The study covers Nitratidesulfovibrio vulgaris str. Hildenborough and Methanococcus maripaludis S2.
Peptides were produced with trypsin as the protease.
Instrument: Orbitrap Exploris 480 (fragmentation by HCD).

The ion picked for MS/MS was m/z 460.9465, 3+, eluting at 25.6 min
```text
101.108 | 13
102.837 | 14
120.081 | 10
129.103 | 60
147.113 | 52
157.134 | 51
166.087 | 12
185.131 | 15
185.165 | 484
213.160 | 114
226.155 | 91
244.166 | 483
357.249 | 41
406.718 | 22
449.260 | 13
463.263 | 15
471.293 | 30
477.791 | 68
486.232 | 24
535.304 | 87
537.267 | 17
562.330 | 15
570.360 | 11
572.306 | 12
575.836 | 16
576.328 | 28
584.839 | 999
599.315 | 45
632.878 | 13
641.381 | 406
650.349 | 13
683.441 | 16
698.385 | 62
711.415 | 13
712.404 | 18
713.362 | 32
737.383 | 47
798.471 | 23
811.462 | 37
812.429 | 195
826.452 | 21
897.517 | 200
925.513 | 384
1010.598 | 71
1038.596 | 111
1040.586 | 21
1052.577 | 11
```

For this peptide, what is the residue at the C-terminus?
The residue is lysine (K).

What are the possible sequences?
* VIVDRDLVNLPK [99%]

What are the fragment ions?
147.11 = y1; 244.17 = y2; 357.25 = y3; 471.29 = y4; 570.36 = y5; 683.44 = y6; 798.47 = y7; 477.79 = y8^2+; 535.30 = y9^2+; 584.84 = y10^2+; 641.38 = y11^2+; 213.16 = b2; 698.39 = b6; 811.46 = b7; 129.10 = y1-H2O; 226.16 = y2-H2O; 1052.58 = y9-NH3; 575.84 = y10-H2O^2+; 576.33 = y10-NH3^2+; 185.17 = a2; 486.23 = internal VDRD; 101.11 = Imm-K

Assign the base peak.
What appears at m/z 584.839 is y10^2+, namely the last 10 residues (VDRDLVNLPK), charge 2+.

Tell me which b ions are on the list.
b2, b6 and b7.

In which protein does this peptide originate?
2-oxoglutarate oxidoreductase gamma subunit (korG, Q6LXN4, Methanococcus maripaludis), residues 92 to 103.

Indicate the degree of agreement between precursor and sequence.
Error +2.9 ppm vs. calculated m/z 460.9452.